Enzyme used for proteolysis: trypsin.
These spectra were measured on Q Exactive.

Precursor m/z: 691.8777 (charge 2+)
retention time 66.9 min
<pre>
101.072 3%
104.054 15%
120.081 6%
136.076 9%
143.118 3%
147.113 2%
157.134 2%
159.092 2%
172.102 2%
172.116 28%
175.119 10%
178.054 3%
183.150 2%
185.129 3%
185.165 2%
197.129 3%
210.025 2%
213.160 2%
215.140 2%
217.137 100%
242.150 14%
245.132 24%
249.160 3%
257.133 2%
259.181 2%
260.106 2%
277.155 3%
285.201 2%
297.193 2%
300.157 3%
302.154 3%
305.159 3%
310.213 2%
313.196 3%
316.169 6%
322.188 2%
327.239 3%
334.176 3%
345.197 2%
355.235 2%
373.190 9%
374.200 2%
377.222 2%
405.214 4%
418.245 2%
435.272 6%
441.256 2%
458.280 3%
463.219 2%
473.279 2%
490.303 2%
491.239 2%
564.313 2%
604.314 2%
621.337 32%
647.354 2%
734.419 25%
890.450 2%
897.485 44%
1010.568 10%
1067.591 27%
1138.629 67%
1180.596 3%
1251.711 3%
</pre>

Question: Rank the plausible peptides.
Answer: {"MIAGLYLGEIFR": "99%"}

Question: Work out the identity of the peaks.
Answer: 175.119 is y1 +R | 322.188 is y2 +F | 435.272 is y3 +I | 564.313 is y4 +E | 621.337 is y5 +G | 734.419 is y6 +L | 897.485 is y7 +Y | 1010.568 is y8 +L | 1067.591 is y9 +G | 1138.629 is y10 +A | 1251.711 is y11 +I | 245.132 is b2 +MI | 316.169 is b3 +A | 373.190 is b4 +G | 305.159 is y2-NH3 | 418.245 is y3-NH3 | 604.314 is y5-NH3 | 217.137 is a2 | 345.197 is a4 | 157.134 is internal IA-CO | 185.129 is internal IA | 242.150 is internal IAG | 249.160 is internal LY-CO | 277.155 is internal LY | 300.157 is internal LGE | 334.176 is internal GLY | 355.235 is internal IAGL | 405.214 is internal AGLY | 463.219 is internal YLGE | 104.054 is imm M | 120.081 is imm F | 136.076 is imm Y

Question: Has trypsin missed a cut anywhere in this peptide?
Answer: Missed sites: 0.

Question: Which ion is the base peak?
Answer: At m/z 217.137 the ion is a2, which denotes the first 2 residues (MI), charge 1+, minus CO.

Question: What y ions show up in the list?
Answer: y1, y2, y3, y4, y5, y6, y7, y8, y9, y10 and y11.